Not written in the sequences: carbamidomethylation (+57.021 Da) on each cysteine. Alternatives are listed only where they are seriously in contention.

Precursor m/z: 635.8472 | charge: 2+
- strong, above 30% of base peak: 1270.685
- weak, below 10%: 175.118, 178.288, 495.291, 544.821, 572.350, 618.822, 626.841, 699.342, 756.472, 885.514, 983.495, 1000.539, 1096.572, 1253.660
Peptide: NRDEAIK(fo)QLR
Confidence: 0.40
Marked peaks: 175.12 = y_1; 572.35 = y_4; 626.84 = precursor-H2O^2; 699.34 = b_6; 756.47 = y_6; 885.51 = y_7; 983.50 = b_8; 1000.54 = y_8; 1096.57 = b_9; 1270.69 = precursor

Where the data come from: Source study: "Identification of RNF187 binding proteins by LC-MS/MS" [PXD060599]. The biological source of the sample is Homo sapiens. The sample: strain: human spermatogonial stem cell line; material: cell lysate immunoprecipitate; treatment: Flag-RNF187 bait (anti-Flag IP); genotype: overexpression of Flag-RNF187; medium: DMEM/F-12 with 10% FBS; extract: anti-Flag immunoprecipitation, in-gel tryptic digest. Enzymatic digestion was performed using trypsin. Instrument for these spectra: Orbitrap Fusion Lumos. Where isotope peaks gave a fragment's charge, it was converted to its singly charged m/z.